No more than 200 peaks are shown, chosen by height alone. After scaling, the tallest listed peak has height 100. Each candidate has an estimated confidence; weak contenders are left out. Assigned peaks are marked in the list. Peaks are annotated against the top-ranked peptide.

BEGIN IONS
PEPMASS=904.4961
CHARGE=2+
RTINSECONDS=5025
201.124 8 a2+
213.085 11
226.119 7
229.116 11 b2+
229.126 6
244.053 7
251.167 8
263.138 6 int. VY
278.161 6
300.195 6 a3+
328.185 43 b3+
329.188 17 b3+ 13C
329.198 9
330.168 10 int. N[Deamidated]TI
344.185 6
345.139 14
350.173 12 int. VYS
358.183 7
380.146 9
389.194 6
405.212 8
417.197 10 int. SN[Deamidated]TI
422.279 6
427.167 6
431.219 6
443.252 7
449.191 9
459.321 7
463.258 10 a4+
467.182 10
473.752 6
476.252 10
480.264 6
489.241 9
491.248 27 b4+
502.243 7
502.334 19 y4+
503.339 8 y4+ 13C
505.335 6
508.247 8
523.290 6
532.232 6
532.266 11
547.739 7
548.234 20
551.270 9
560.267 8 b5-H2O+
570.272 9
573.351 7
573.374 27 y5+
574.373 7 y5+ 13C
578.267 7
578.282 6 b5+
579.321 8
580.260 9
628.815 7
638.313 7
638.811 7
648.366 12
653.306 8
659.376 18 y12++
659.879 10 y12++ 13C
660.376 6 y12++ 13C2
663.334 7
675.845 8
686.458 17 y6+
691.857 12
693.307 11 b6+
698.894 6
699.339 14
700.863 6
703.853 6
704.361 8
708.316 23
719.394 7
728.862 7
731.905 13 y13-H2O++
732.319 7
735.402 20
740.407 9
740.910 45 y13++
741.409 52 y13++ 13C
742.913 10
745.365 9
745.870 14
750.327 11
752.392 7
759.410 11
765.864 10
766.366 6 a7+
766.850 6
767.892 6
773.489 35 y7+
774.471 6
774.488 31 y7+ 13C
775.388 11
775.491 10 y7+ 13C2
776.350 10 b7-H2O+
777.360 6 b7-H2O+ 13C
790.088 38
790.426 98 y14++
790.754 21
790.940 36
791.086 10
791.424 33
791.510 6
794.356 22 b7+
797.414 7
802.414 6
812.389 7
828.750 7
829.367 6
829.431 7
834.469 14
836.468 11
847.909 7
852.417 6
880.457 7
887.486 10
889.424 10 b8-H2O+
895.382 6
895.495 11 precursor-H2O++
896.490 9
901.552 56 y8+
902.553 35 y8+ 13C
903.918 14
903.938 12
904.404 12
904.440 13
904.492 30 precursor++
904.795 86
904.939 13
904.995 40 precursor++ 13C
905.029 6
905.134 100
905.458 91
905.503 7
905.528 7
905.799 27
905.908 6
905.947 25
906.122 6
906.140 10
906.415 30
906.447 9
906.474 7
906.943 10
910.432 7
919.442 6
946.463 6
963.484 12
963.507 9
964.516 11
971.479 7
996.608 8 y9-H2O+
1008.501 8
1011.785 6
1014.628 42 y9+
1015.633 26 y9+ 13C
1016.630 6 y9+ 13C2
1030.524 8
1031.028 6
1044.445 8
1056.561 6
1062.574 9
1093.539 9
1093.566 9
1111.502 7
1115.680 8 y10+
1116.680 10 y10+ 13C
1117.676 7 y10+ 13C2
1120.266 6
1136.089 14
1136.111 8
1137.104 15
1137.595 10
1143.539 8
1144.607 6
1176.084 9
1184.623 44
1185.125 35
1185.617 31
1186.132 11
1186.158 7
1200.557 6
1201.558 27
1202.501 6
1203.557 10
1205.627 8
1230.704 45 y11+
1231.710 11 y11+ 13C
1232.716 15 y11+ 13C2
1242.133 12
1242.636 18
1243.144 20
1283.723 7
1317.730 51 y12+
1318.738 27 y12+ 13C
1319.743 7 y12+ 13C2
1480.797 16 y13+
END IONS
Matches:
#1 EVVYSN[Deamidated]TIQSLATIIR, 99%
Mods: deamidation on N6 | Precursor mass error: +2.7 ppm | Matched intensity: 38% | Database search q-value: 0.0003 | Observed mass: 1806.978 Da

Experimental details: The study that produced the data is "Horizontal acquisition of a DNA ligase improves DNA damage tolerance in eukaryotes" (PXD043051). Sample: Adineta vaga. Sample details: material: whole animal soluble protein extract. Peptides were generated by digestion with trypsin. The mass spectrometer was timsTOF Pro.